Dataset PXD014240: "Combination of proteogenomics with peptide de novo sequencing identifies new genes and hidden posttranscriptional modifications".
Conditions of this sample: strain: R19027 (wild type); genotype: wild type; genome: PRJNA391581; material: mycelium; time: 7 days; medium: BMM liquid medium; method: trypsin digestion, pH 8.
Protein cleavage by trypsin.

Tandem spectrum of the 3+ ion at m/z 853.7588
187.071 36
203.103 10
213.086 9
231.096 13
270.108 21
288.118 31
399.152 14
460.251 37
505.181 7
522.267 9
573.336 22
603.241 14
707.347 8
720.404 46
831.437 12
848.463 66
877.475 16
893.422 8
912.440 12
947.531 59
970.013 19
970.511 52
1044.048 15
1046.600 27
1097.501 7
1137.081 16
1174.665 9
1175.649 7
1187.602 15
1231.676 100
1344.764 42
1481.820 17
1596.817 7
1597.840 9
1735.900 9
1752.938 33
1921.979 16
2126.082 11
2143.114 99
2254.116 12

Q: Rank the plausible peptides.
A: {"GETEGFWGVDHLGQVVQFLGLDR": 0.99}

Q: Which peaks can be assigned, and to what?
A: 187.071 -> b2, 203.103 -> ET-CO internal, 213.086 -> ET-H2O internal, 231.096 -> ET internal, 270.108 -> b3-H2O, 288.118 -> b3, 399.152 -> b4-H2O, 460.251 -> y4, 573.336 -> y5, 603.241 -> b6-H2O, 720.404 -> y6, 831.437 -> y7-NH3, 848.463 -> y7, 947.531 -> y8, 970.013 -> y17 2+, 1046.600 -> y9, 1174.665 -> y10, 1231.676 -> y11, 1344.764 -> y12, 1481.820 -> y13, 1735.900 -> y16-NH3, 1752.938 -> y16, 1921.979 -> y17-NH3, 2126.082 -> y19-NH3, 2143.114 -> y19

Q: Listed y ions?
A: y4, y5, y6, y7, y8, y9, y10, y11, y12, y13, y16, y17 and y19.

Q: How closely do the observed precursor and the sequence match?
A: A theoretical m/z of 853.7591 puts the error at -0.3 ppm.

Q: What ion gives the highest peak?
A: m/z 1231.676 represents y11, namely the last 11 residues (GQVVQFLGLDR), charge 1+.

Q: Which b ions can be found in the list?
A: b2 and b3.